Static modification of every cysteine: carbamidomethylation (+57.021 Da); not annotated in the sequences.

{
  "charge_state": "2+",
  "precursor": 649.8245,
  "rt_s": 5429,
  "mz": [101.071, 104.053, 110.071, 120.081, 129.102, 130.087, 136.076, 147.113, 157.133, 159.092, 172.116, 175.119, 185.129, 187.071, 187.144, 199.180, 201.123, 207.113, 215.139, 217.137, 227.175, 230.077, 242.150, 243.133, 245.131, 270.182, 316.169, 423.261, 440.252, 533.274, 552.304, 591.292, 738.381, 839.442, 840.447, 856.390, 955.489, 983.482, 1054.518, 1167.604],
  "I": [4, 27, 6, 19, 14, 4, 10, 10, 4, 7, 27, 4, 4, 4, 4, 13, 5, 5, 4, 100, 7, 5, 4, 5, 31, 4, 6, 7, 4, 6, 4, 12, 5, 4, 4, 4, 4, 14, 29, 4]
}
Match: MLAGSTWEYLK
Conf.: very strong, 99%
Next best: -
Modified residues: none
Molecular formula: C60H91N13O17S
Calculated monoisotopic mass: 1297.6377 Da
Mass error: -2.5 ppm
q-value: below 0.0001
Source protein: ADF-H domain-containing protein (NEMVEDRAFT_v1g236760, A7RYS8)
Residues: 117-127
Taxon: Nematostella vectensis
Observed mass: 1297.634 Da
Interpreted peaks:
217.137 a(2)
245.131 b(2)
1054.518 y(9)
104.053 M immonium
129.102 y(1)-H2O
983.482 y(8)
147.113 y(1)
136.076 Y immonium
423.261 y(3)
159.092 W immonium
316.169 b(3)
738.381 y(5)
552.304 y(4)
130.087 y(1)-NH3
157.133 int LA-CO
242.150 int LAG
1167.604 y(10)
185.129 int LA

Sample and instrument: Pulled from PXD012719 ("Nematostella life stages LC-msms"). Sampled organism(s): Nematostella vectensis. The digestion used trypsin. Instrument: Q Exactive (fragmentation by HCD).